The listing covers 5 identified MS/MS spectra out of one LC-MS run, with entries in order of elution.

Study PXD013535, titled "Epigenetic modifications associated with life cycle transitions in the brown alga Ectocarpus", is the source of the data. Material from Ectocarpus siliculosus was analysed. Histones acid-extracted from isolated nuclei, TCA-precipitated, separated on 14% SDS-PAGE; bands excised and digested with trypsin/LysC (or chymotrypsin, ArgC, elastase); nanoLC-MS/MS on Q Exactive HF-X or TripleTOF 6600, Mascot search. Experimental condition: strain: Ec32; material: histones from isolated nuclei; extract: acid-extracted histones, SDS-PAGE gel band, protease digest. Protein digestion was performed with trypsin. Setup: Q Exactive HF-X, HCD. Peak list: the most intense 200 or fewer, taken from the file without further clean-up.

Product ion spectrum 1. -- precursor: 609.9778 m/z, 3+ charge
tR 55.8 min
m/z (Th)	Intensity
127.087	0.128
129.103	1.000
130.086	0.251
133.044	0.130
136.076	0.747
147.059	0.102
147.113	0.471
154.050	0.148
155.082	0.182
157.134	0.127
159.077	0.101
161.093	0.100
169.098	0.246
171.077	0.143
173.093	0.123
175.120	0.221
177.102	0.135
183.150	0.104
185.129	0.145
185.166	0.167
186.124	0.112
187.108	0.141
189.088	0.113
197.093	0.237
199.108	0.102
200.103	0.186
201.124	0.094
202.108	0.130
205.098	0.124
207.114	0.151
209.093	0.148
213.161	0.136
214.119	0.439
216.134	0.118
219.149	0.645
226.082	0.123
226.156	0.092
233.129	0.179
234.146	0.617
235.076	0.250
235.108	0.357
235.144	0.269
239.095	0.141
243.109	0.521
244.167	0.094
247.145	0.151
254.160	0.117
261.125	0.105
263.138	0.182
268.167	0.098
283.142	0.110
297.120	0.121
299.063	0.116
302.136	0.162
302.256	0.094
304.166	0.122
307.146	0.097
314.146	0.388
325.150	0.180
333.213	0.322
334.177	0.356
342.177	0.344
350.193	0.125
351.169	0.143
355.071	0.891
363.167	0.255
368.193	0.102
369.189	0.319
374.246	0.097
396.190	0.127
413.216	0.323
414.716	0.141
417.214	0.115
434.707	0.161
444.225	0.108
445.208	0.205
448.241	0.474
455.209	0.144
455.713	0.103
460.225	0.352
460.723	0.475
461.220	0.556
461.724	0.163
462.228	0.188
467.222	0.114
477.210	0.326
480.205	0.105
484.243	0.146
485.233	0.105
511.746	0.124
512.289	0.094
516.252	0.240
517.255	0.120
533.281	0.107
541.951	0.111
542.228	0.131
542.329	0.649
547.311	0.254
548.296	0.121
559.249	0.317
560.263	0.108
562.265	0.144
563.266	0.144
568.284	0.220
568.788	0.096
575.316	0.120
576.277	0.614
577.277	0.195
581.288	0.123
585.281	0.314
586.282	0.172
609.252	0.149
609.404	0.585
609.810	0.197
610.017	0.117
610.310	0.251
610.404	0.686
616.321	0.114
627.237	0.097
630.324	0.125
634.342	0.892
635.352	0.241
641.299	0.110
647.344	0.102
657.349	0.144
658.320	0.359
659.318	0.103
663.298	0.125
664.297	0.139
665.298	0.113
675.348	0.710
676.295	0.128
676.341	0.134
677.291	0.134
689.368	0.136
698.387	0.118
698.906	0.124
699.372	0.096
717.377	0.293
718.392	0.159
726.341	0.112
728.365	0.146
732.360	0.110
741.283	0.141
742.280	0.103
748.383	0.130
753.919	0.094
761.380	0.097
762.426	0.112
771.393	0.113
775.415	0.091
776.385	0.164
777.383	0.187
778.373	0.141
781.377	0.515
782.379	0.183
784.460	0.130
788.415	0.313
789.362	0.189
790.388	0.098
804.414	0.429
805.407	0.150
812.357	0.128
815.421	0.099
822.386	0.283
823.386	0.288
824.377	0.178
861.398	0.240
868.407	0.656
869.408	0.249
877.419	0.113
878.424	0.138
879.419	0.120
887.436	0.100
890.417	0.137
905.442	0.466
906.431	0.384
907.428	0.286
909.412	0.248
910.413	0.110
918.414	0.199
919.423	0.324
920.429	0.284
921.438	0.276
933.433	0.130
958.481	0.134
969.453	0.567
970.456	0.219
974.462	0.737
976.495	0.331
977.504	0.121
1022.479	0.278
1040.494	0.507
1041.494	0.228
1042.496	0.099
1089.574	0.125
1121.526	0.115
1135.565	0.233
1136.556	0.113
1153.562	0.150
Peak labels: {"147.113": "y1", "234.146": "y2", "333.213": "y3", "448.241": "y4", "547.311": "y5", "634.342": "y6", "781.377": "y7", "868.407": "y8", "434.707": "y8++", "969.453": "y9", "485.233": "y9++", "1040.494": "y10", "214.119": "b2", "342.177": "b3", "413.216": "b4", "576.277": "b5", "675.348": "b6", "129.103": "y1-H2O", "130.086": "y1-NH3", "216.134": "y2-H2O", "717.377": "y7-CH4SO", "804.414": "y8-CH4SO", "976.495": "y10-CH4SO", "1022.479": "y10-H2O", "511.746": "y10-H2O++", "1089.574": "y11-CH4SO", "1135.565": "y11-H2O", "568.284": "y11-H2O++", "197.093": "b2-NH3", "325.150": "b3-NH3", "396.190": "b4-NH3", "559.249": "b5-NH3", "658.320": "b6-NH3", "186.124": "a2", "302.136": "internal SVD", "314.146": "internal NQA", "334.177": "internal AYV", "363.167": "internal QAY", "477.210": "internal NQAY", "136.076": "imm Y", "568.788": "y11-H2O++ M+1", "577.277": "b5 M+1", "659.318": "b6-NH3 M+1", "782.379": "y7 M+1", "869.408": "y8 M+1", "970.456": "y9 M+1", "977.504": "y10-CH4SO M+1", "1041.494": "y10 M+1", "1042.496": "y10 M+2"}
Hits:
#1 VNQAYVIATSM[Oxidation]SVDVSK - confident, 99%
Modifications: oxidation on M11
Explained intensity: 37%
Source protein: 60S ribosomal protein L6 (Esi_0055_0025, D7G468)

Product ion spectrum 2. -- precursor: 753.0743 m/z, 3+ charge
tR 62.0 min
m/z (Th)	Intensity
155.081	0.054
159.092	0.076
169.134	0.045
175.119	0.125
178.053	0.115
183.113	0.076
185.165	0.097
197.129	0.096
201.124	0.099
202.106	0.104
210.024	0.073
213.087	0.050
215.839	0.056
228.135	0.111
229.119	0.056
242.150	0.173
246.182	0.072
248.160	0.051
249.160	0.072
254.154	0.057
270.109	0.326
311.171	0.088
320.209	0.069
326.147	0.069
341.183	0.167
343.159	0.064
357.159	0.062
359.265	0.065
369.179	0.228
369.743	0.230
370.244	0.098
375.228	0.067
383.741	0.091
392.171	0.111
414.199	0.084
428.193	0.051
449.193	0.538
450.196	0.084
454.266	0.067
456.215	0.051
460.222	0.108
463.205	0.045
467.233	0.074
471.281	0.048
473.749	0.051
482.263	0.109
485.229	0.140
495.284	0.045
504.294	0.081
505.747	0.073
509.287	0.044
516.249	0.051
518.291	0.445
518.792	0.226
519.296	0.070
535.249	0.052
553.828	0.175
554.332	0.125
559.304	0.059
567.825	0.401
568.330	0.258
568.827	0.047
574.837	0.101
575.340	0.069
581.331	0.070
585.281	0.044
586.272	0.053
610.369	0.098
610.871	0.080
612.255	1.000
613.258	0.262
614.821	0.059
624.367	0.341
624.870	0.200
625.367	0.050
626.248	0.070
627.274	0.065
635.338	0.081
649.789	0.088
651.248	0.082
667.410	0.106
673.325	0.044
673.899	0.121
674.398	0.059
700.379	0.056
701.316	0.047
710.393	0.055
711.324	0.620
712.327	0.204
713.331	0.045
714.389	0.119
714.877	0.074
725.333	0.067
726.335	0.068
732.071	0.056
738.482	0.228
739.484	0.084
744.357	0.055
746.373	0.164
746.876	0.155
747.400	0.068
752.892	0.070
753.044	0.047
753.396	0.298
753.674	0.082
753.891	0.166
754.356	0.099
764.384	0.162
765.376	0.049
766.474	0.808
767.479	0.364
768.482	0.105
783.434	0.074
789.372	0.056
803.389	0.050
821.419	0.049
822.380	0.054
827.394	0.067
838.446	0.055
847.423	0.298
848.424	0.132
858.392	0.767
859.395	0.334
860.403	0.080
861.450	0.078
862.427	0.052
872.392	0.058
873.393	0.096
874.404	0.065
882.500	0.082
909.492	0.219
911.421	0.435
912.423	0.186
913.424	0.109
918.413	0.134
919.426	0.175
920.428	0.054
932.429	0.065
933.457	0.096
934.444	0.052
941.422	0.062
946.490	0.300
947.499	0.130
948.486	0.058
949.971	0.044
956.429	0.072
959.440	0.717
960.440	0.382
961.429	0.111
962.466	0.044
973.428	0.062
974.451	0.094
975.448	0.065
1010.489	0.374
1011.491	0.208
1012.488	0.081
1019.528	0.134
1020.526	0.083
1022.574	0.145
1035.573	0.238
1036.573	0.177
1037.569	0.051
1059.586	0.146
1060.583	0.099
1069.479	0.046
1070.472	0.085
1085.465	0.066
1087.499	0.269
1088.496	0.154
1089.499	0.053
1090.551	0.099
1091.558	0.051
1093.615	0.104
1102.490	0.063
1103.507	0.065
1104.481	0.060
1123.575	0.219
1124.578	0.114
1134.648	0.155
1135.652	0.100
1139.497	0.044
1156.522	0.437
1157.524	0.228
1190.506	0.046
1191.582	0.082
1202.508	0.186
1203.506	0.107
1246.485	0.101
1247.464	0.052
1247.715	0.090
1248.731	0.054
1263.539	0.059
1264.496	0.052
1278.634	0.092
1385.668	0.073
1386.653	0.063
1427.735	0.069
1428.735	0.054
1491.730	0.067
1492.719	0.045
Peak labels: {"246.182": "y2", "359.265": "y3", "635.338": "y5", "764.384": "y6", "911.421": "y7", "456.215": "y7++", "1010.489": "y8", "505.747": "y8++", "1123.575": "y9", "1491.730": "y13", "746.373": "y13++", "471.281": "b3", "667.410": "b5", "766.474": "b6", "383.741": "b6++", "1035.573": "b9", "518.291": "b9++", "1134.648": "b10", "567.825": "b10++", "1247.715": "b11", "624.367": "b11++", "673.899": "b12++", "949.971": "b16++", "847.423": "y7-CH4SO", "946.490": "y8-CH4SO", "473.749": "y8-CH4SO++", "1427.735": "y13-CH4SO", "375.228": "b6-NH3++", "509.287": "b9-H2O++", "559.304": "b10-NH3++", "738.482": "a6", "747.400": "precursor-NH3+++", "270.109": "internal PGD", "369.179": "internal VPGD", "482.263": "internal PGDVL", "581.331": "internal PGDVLV", "159.092": "imm W", "518.792": "b9++ M+1", "519.296": "b9++ M+2", "568.330": "b10++ M+1", "568.827": "b10++ M+2", "624.870": "b11++ M+1", "625.367": "b11++ M+2", "674.398": "b12++ M+1", "739.484": "a6 M+1", "746.876": "y13++ M+1", "767.479": "b6 M+1", "768.482": "b6 M+2", "848.424": "y7-CH4SO M+1", "912.423": "y7 M+1", "913.424": "y7 M+2", "947.499": "y8-CH4SO M+1", "1011.491": "y8 M+1", "1012.488": "y8 M+2", "1036.573": "b9 M+1", "1037.569": "b9 M+2", "1124.578": "y9 M+1", "1135.652": "b10 M+1", "1428.735": "y13-CH4SO M+1"}
Hits:
#1 WRKPVVPGDVLVM[Oxidation]EM[Oxidation]ELVK - confident, 99%
Modifications: oxidation on M13 and oxidation on M15
Explained intensity: 37%
Source protein: Beta-hydroxyacyl-ACP dehydratase (Esi_0309_0028, D7FWP0)

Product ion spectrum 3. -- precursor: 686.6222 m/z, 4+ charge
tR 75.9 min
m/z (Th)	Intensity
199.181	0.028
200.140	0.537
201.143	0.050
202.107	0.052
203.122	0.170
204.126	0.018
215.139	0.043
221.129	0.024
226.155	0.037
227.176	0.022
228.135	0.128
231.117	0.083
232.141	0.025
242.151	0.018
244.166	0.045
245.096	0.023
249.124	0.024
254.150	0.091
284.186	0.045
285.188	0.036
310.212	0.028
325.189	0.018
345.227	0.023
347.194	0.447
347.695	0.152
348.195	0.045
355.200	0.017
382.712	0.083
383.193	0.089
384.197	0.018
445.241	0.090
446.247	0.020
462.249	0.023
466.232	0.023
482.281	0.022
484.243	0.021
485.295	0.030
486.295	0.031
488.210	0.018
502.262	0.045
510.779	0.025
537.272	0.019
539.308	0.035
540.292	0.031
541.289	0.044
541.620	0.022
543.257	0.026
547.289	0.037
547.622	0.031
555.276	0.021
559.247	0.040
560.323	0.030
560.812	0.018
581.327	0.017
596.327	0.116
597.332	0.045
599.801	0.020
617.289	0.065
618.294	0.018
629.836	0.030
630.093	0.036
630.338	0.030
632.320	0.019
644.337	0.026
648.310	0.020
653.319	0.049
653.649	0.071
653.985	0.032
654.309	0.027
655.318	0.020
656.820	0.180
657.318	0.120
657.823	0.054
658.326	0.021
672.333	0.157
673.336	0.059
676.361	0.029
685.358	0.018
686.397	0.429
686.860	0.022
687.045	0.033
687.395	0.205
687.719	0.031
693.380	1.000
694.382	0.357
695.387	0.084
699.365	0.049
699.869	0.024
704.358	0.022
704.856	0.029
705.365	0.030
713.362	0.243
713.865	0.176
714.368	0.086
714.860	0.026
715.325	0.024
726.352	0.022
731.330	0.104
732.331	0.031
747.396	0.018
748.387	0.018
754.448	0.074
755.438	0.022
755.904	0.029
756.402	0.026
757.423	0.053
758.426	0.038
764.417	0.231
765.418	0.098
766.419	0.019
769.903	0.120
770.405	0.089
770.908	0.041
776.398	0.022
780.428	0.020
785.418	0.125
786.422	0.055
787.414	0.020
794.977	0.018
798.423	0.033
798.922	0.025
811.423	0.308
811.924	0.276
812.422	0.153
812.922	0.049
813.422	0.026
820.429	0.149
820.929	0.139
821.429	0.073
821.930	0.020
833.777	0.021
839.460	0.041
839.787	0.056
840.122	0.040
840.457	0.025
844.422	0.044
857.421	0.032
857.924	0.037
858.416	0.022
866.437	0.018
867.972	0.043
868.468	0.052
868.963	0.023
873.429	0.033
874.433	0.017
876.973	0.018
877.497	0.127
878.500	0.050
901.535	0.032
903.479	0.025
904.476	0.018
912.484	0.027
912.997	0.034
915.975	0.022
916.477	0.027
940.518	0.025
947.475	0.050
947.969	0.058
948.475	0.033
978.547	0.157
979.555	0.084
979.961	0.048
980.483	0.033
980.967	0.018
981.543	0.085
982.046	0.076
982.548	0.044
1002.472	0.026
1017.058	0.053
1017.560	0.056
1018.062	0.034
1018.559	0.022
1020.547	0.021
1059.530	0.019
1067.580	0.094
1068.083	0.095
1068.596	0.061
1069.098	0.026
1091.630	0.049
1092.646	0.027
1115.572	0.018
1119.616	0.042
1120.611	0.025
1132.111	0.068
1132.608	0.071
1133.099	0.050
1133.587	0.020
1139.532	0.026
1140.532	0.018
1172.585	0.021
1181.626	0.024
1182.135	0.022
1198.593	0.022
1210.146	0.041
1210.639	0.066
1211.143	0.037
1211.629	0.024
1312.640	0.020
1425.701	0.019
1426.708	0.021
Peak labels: {"232.141": "y2", "345.227": "y3", "482.281": "y4", "539.308": "y5", "596.327": "y6", "693.380": "y7", "347.194": "y7++", "764.417": "y8", "382.712": "y8++", "877.497": "y9", "978.547": "y10", "1091.630": "y11", "901.535": "y17++", "981.543": "y18++", "1017.058": "y19++", "1067.580": "y20++", "1132.111": "y21++", "1181.626": "y22++", "1210.146": "y23++", "839.460": "y24+++", "228.135": "b2", "325.189": "b3", "1312.640": "b12", "656.820": "b12++", "1425.701": "b13", "713.362": "b13++", "676.361": "y7-NH3", "747.396": "y8-NH3", "648.310": "b12-NH3++", "704.358": "b13-H2O++", "704.856": "b13-NH3++", "200.140": "a2", "199.181": "internal LL-CO", "215.139": "internal LT", "227.176": "internal LL", "254.150": "internal PGV", "383.193": "internal PGVE", "462.249": "internal PGGHI", "484.243": "internal PGVET", "555.276": "internal PGVETA", "201.143": "a2 M+1", "347.695": "y7++ M+1", "348.195": "y7++ M+2", "384.197": "internal PGVE M+1", "597.332": "y6 M+1", "657.318": "b12++ M+1", "657.823": "b12++ M+2", "658.326": "b12++ M+3", "694.382": "y7 M+1", "695.387": "y7 M+2", "713.865": "b13++ M+1", "714.368": "b13++ M+2", "765.418": "y8 M+1", "766.419": "y8 M+2", "839.787": "y24+++ M+1", "840.122": "y24+++ M+2", "840.457": "y24+++ M+3", "878.500": "y9 M+1", "979.555": "y10 M+1", "982.046": "y18++ M+1", "982.548": "y18++ M+2", "1017.560": "y19++ M+1", "1018.062": "y19++ M+2", "1018.559": "y19++ M+3", "1068.083": "y20++ M+1", "1132.608": "y21++ M+1", "1182.135": "y22++ M+1", "1210.639": "y23++ M+1", "1211.143": "y23++ M+2", "1426.708": "b13 M+1"}
Hits:
#1 NLPGVETAC[Carbamidomethyl]VDRLNLLTLAPGGHIGR - confident, 99%
Modifications: carbamidomethylation on C9
Explained intensity: 51%
Source protein: Large ribosomal subunit protein uL4 C-terminal domain-containing protein (Esi_0454_0002, D7G1N6)
Likely also present: SREDALLPM[Oxidation]YLQVAHEFADLHDR/4 at m/z 686.34, with b4 488.210, y4 540.292, b5 559.247, y5 655.318, b6 672.333, y6 726.352, b7 785.418, y8 1002.472

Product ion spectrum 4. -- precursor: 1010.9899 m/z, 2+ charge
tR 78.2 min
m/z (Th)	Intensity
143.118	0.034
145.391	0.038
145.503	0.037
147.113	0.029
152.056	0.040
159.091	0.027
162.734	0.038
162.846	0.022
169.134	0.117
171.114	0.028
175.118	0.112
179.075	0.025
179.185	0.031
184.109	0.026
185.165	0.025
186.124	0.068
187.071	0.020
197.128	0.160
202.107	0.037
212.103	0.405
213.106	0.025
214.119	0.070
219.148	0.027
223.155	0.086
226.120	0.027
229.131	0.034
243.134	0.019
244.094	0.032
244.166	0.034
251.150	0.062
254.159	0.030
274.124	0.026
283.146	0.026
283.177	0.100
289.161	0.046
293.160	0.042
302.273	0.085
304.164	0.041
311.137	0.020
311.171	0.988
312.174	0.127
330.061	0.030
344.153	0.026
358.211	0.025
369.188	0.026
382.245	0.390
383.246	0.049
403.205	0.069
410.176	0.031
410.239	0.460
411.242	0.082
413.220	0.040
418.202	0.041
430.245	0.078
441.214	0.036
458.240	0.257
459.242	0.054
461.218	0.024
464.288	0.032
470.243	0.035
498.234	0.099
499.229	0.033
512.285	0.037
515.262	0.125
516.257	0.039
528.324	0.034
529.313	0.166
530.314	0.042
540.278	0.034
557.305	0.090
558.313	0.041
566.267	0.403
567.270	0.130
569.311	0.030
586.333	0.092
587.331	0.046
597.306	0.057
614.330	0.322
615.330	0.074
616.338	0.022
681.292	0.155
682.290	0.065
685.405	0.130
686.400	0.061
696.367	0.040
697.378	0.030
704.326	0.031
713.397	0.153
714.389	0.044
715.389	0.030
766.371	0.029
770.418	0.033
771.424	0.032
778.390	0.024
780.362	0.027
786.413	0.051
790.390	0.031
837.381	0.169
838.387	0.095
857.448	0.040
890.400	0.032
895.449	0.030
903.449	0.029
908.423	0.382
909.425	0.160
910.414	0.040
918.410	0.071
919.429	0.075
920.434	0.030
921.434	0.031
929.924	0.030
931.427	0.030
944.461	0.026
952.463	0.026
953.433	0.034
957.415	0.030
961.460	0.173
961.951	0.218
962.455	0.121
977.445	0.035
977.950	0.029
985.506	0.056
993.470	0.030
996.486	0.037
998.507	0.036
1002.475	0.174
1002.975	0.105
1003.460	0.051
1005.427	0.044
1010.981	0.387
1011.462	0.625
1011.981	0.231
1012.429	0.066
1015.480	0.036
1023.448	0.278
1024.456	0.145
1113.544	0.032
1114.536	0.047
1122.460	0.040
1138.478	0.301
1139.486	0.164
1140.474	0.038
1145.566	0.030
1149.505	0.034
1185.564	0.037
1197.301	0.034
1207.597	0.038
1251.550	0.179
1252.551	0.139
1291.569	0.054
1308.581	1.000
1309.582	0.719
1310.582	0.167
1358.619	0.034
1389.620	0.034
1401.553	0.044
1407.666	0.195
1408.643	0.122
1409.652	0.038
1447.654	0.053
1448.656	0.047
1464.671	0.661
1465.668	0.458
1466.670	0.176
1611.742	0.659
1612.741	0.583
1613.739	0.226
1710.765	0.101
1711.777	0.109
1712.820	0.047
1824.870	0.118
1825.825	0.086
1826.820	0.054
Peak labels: {"175.118": "y1", "289.161": "y2", "403.205": "y3", "566.267": "y4", "681.292": "y5", "780.362": "y6", "837.381": "y7", "908.423": "y8", "1023.448": "y9", "1138.478": "y10", "1251.550": "y11", "1308.581": "y12", "1407.666": "y13", "704.326": "y13++", "1464.671": "y14", "1611.742": "y15", "1824.870": "y17", "961.460": "y18++", "197.128": "b2", "311.171": "b3", "410.239": "b4", "557.305": "b5", "614.330": "b6", "713.397": "b7", "770.418": "b8", "1113.544": "b11", "890.400": "y8-H2O", "1005.427": "y9-H2O", "1291.569": "y12-NH3", "1389.620": "y13-H2O", "1447.654": "y14-NH3", "952.463": "y18-H2O++", "293.160": "b3-H2O", "540.278": "b5-NH3", "597.306": "b6-NH3", "696.367": "b7-NH3", "169.134": "a2", "283.177": "a3", "382.245": "a4", "529.313": "a5", "586.333": "a6", "685.405": "a7", "1002.475": "precursor-NH3++", "143.118": "internal GL-CO", "171.114": "internal GL", "184.109": "internal PN-CO", "186.124": "internal NV-CO", "187.071": "internal DA", "212.103": "internal PN", "214.119": "internal NV", "244.094": "internal DAG", "304.164": "internal VFG", "458.240": "internal PNVF", "515.262": "internal PNVFG", "213.106": "internal PN M+1", "312.174": "b3 M+1", "383.246": "a4 M+1", "411.242": "b4 M+1", "459.242": "internal PNVF M+1", "530.314": "a5 M+1", "558.313": "b5 M+1", "567.270": "y4 M+1", "587.331": "a6 M+1", "615.330": "b6 M+1", "616.338": "b6 M+2", "682.290": "y5 M+1", "771.424": "b8 M+1", "838.387": "y7 M+1", "909.425": "y8 M+1", "1002.975": "precursor-NH3++ M+1", "1024.456": "y9 M+1", "1139.486": "y10 M+1", "1252.551": "y11 M+1", "1309.582": "y12 M+1", "1310.582": "y12 M+2", "1448.656": "y14-NH3 M+1", "1465.668": "y14 M+1", "1466.670": "y14 M+2", "1612.741": "y15 M+1", "1613.739": "y15 M+2"}
Hits:
#1 VPNVFGVGLDDAGVDYNNR - confident, 99%
Modifications: none
Explained intensity: 73%
Source protein: Mercuric reductase (Esi_0006_0185, D8LQL6)

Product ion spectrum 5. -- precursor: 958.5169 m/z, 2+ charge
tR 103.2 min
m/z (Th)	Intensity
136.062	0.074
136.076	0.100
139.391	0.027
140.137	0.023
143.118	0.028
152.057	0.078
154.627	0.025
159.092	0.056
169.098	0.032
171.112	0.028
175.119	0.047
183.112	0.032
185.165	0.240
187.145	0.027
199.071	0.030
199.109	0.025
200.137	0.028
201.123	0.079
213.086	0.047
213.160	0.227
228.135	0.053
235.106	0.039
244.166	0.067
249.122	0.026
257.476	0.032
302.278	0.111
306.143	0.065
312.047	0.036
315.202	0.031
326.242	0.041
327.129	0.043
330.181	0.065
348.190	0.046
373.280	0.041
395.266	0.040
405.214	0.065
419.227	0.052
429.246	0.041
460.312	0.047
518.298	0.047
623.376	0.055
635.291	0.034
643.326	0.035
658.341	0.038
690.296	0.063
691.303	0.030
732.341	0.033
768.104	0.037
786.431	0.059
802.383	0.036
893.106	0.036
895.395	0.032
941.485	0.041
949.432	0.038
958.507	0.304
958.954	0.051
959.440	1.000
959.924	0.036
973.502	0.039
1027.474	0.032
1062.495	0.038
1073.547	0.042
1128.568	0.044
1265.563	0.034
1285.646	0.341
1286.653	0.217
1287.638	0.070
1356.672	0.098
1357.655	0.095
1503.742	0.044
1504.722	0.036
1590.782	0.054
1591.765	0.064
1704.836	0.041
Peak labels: {"373.280": "y3", "460.312": "y4", "623.376": "y5", "786.431": "y6", "1285.646": "y10", "643.326": "y10++", "1356.672": "y11", "1503.742": "y12", "1590.782": "y13", "213.160": "b2", "326.242": "b3", "395.266": "b4-H2O", "185.165": "a2", "958.507": "precursor++", "306.143": "internal SFA", "330.181": "internal LSF-H2O", "348.190": "internal LSF", "419.227": "internal LSFA", "136.076": "imm Y", "159.092": "imm W", "1286.653": "y10 M+1"}
Hits:
#1 VILSFAPDTWYYSLLK - confident, 99%
Modifications: none
Explained intensity: 41%
Source protein: Magnesium-protoporphyrin IX methyltransferase, putative chloroplast (PPMT, D7FQ20)